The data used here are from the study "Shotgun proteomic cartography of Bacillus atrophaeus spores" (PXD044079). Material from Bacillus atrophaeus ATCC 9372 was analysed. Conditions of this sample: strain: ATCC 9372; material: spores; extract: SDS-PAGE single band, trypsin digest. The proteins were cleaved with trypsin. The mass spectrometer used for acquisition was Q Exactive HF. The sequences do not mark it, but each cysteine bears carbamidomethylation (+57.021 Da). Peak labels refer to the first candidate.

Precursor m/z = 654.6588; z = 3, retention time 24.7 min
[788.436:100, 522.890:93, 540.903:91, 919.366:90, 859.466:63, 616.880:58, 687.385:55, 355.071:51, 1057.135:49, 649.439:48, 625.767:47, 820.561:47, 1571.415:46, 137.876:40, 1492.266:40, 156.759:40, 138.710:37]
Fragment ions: 687.385 y6+ | 788.436 y7+ +T | 859.466 y8+ +A | 919.366 b9+
Ranked matches:
1. AYHGNTM(ox)GALAATGQAQRK [0.60]
Precursor neutral mass: 1960.955 Da